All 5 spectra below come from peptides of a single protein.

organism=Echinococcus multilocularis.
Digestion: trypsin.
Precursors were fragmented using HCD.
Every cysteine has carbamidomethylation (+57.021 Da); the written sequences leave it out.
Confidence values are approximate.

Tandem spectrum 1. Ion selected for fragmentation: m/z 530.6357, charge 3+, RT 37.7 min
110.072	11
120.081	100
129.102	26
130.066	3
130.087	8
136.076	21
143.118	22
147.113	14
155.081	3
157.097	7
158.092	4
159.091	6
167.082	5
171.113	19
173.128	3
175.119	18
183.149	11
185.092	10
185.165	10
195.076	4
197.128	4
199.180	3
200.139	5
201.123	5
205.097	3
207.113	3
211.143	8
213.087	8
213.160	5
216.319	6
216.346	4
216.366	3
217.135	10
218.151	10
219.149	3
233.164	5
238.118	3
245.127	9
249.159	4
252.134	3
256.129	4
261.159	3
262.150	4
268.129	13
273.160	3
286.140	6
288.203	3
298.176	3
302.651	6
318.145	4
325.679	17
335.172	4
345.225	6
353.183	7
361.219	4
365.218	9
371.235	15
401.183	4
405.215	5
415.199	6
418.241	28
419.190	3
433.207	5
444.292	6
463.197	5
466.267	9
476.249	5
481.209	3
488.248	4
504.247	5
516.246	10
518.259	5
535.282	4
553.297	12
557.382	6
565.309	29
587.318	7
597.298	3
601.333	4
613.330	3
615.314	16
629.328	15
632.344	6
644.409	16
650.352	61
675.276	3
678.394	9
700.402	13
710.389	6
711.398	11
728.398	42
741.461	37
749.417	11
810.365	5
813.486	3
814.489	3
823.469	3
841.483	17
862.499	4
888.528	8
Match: LPPGTYVIVPSTFAK
ID confidence: high
Fragment assignments: immonium F (120.081); y1-H2O (129.102); y1-NH3 (130.087); immonium Y (136.076); y1 (147.113); int PG (155.081); int PS-CO (157.097); int PS-H2O (167.082); a2 (183.149); int PS (185.092); int VI-CO (185.165); int VP (197.128); y2-H2O (200.139); y2-NH3 (201.123); b2 (211.143); int VI (213.160); y2 (218.151); int PGT-H2O (238.118); int PPG (252.134); int PGT (256.129); int PST-H2O (268.129); int PST (286.140); y6 2+ (325.679); int PPGT (353.183); b4 (365.218); int PGTY (419.190); int PSTF (433.207); b5 (466.267); int PSTFA (504.247); int PPGTY (516.246); int PGTYV (518.259); y5-H2O (535.282); y5 (553.297); a6 (601.333); int PPGTYV (615.314); b6 (629.328); y6-H2O (632.344); y6 (650.352); a7 (700.402); b7-H2O (710.389); b7 (728.398); y7 (749.417); a8 (813.486); a8 13C (814.489); b8-H2O (823.469); b8 (841.483); y8 (862.499)

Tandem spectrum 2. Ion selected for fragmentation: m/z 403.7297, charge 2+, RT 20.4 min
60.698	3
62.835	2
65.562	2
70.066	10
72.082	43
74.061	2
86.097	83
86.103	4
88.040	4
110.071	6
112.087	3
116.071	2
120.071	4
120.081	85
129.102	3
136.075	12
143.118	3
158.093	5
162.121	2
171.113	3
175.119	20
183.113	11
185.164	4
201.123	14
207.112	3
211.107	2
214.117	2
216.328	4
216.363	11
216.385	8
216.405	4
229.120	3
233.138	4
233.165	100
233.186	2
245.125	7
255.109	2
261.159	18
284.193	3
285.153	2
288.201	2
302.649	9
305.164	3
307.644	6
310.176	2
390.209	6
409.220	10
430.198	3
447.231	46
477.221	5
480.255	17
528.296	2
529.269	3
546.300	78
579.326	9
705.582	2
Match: FIVGGASR
ID confidence: fairly high
Fragment assignments: immonium V (72.082); immonium L/I (86.097); immonium R-NH3 (112.087); immonium F (120.081); y1-NH3 (158.093); y1 (175.119); int VGG (214.117); a2 (233.165); y2-NH3 (245.125); b2 (261.159); y4 (390.209); y5 (447.231); y6-NH3 (529.269); y6 (546.300)

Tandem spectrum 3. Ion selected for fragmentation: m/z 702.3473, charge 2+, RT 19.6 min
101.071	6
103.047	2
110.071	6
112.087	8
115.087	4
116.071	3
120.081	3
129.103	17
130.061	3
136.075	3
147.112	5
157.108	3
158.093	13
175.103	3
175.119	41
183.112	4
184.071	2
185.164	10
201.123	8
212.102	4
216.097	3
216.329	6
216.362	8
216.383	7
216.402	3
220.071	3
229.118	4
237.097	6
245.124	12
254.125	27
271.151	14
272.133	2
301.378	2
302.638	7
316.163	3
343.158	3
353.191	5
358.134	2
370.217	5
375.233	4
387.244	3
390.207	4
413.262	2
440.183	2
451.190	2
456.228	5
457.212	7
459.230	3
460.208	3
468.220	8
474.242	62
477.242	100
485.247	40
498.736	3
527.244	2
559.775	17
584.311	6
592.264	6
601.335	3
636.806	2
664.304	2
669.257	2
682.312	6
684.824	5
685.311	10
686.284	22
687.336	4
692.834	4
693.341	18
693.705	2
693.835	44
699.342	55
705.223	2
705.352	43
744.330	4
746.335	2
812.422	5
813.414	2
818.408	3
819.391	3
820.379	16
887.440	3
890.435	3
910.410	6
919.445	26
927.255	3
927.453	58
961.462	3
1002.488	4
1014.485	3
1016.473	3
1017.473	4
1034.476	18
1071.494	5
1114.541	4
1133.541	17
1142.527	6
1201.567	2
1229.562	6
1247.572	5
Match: NRVDVDLDSGASR
ID confidence: high
Fragment assignments: immonium R-NH3 (112.087); y1-H2O (157.108); y1-NH3 (158.093); y1 (175.119); int DL-CO (201.123); int SGA (216.097); int DL (229.118); y2-NH3 (245.124); b2-NH3 (254.125); b2 (271.151); y3-NH3 (316.163); b3-NH3 (353.191); b3 (370.217); y4 (390.207); y5-H2O (459.230); b4-NH3 (468.220); y5 (477.242); b4 (485.247); b9-H2O 2+ (498.736); b5 (584.311); y6 (592.264); y12-NH3 2+ (636.806); b6-NH3 (682.312); y7-H2O (687.336); p-H2O 2+ (693.341); p-NH3 2+ (693.835); b6 (699.342); y7 (705.352); b7 (812.422); y8 (820.379); y9 (919.445); b8 (927.453); b9 (1014.485); y10-H2O (1016.473); y10-H2O 13C (1017.473); y10 (1034.476); b10 (1071.494); y11 (1133.541); b12 (1229.562)

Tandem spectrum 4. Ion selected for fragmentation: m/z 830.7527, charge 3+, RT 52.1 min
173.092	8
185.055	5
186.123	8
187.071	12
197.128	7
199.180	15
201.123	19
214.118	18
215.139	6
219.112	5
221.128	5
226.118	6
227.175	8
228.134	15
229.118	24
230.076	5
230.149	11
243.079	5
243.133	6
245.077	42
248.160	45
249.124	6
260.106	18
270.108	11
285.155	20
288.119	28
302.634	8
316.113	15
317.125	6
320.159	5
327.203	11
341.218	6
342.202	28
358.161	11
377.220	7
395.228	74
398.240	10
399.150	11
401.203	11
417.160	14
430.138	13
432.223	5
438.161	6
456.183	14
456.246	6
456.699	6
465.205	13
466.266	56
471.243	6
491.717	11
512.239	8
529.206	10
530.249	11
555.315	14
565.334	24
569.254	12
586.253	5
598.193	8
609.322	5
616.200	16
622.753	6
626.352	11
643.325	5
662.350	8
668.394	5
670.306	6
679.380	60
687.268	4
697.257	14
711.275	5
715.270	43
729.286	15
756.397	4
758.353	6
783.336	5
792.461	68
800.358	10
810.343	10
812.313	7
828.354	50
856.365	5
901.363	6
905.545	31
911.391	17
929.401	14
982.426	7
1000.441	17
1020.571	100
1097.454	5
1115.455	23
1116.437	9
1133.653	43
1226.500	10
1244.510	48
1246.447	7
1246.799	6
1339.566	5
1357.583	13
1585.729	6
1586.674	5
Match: VCGPDGEITADELIDILNVAFTK
ID confidence: high
Fragment assignments: int TA (173.092); int NV-CO (186.123); int GE (187.071); int IT-H2O (197.128); int LI-CO (199.180); int ID-CO (201.123); int NV (214.118); int IT (215.139); int AF (219.112); int FT-CO (221.128); int LI (227.175); int LN (228.134); int ID (229.118); y2-H2O (230.149); int EI (243.133); int DE (245.077); y2 (248.160); int FT (249.124); b2 (260.106); int GPD (270.108); int NVA (285.155); int TAD (288.119); int ADE (316.113); b3 (317.125); int AFT (320.159); int LNV (327.203); int ILN (341.218); int LID (342.202); int DEL (358.161); y3-H2O (377.220); y3 (395.228); int LNVA (398.240); int PDGE (399.150); int GEIT (401.203); int TADE (417.160); int CGPD (430.138); int NVAF (432.223); int DILN (456.246); y4 (466.266); int DELI (471.243); b5 (529.206); y5 (565.334); y6-NH3 (662.350); y6 (679.380); b7-H2O (697.257); b7 (715.270); y7 (792.461); a8 (800.358); b8-H2O (810.343); b8 (828.354); y8 (905.545); b9-H2O (911.391); b9 (929.401); b10-H2O (982.426); b10 (1000.441); y9 (1020.571); b11-H2O (1097.454); y10 (1133.653); b12-H2O (1226.500); b12 (1244.510); b13 (1357.583)

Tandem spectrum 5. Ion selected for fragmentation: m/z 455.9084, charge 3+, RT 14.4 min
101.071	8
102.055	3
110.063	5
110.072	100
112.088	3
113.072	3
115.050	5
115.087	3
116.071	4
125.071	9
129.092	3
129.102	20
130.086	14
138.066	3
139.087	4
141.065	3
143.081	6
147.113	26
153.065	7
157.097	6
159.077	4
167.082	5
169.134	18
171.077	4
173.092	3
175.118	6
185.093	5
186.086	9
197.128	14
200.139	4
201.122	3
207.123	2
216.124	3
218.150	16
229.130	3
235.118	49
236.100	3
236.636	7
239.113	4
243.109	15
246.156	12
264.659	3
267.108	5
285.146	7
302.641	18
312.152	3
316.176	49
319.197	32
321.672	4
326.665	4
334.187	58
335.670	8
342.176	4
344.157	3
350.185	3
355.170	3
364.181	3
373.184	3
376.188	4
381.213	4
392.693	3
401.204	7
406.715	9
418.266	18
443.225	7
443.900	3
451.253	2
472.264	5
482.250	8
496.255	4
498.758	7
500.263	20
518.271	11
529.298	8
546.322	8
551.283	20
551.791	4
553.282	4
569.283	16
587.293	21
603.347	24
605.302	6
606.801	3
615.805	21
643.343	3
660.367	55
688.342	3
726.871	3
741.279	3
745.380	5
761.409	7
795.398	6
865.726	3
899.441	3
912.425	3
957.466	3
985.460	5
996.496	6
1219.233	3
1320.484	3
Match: HPVPSSTGGQVTAK
ID confidence: high
Fragment assignments: immonium Q (101.071); immonium H (110.072); int GG (115.050); y1-H2O (129.102); y1-NH3 (130.086); int TG-H2O (141.065); y1 (147.113); int PS-CO (157.097); int TG (159.077); int PS-H2O (167.082); int PV-CO (169.134); int TA (173.092); int PS (185.093); int GQ (186.086); int PV (197.128); y2-H2O (200.139); y2-NH3 (201.122); a2 (207.123); b4 2+ (216.124); y2 (218.150); b2 (235.118); int GGQ (243.109); y5-H2O 2+ (264.659); b3-H2O (316.176); y3 (319.197); b3 (334.187); int GGQV (342.176); int TGGQ (344.157); b8-H2O 2+ (373.184); y8 2+ (381.213); y4 (418.266); b5-H2O (500.263); b5 (518.271); y5-NH3 (529.298); y5 (546.322); b6-H2O (587.293); y6 (603.347); b6 (605.302); y7-NH3 (643.343); y7 (660.367); b7-H2O (688.342); y8 (761.409)

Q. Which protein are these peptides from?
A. Calpain A (EmuJ_000911200, A0A068Y9K5).

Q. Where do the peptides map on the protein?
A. NRVDVDLDSGASR (72-84), HPVPSSTGGQVTAK (86-99), FIVGGASR (153-160), LPPGTYVIVPSTFAK (542-556), VCGPDGEITADELIDILNVAFTK (610-632).

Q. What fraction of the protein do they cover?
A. covered=73; length=822 residues; coverage=9%